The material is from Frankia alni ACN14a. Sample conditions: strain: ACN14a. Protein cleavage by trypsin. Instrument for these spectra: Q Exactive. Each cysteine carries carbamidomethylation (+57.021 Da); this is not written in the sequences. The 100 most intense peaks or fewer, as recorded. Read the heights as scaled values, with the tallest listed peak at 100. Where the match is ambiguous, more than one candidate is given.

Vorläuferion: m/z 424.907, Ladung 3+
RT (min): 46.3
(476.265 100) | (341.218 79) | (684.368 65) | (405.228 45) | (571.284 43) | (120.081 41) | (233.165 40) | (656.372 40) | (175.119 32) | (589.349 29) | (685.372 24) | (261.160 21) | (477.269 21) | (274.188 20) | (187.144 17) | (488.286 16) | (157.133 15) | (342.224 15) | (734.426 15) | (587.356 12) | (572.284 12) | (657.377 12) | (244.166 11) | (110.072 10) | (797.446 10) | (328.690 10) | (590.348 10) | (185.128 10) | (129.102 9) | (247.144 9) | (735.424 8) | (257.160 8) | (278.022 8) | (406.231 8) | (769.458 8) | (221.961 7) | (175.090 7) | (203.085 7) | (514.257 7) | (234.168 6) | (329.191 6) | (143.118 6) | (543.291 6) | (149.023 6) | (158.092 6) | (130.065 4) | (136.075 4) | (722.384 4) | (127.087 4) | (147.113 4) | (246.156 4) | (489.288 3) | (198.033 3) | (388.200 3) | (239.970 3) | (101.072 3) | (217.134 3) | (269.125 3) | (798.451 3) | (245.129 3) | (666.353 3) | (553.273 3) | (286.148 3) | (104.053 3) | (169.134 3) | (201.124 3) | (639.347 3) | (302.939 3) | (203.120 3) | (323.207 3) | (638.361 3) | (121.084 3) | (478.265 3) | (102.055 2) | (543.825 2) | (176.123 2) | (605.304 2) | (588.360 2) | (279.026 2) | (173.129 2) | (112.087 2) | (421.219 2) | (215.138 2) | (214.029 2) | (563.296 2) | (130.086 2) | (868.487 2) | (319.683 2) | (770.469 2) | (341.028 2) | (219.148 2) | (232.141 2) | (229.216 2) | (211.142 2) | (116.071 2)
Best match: ERVEGLLAMVR
Probability correct: 99%
Molecular formula: C54H97N17O16S; Theoretical neutral mass: 1271.7020 Da; Explained intensity: 56%; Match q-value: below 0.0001; Protein: ABC-type (ATP-binding cassette-type) ATPase (FRAAL5769, Q0RDR5); Protein's organism: Frankia alni; Stretches of unproven order: E1-R2, V3-E4
Matched peaks:
- 102.055: a1
- 104.053: imm(M)
- 112.087: imm(R-NH3)
- 157.133: internal-LA-CO
- 158.092: y1-NH3
- 175.090: internal-AM-CO
- 175.119: y1
- 176.123: y1 13C
- 185.128: internal-LA
- 203.085: internal-AM
- 203.120: y3 2+
- 257.160: y2-NH3
- 269.125: b2-NH3
- 274.188: y2
- 286.148: b2
- 388.200: y3-NH3
- 405.228: y3
- 406.231: y3 13C
- 476.265: y4
- 477.269: y4 13C
- 514.257: b4
- 543.291: a5
- 553.273: b5-H2O
- 571.284: b5
- 572.284: b5 13C
- 589.349: y5
- 590.348: y5 13C
- 656.372: a6
- 657.377: a6 13C
- 666.353: b6-H2O
- 684.368: b6
- 685.372: b6 13C
- 769.458: a7
- 797.446: b7
- 798.451: b7 13C
- 868.487: b8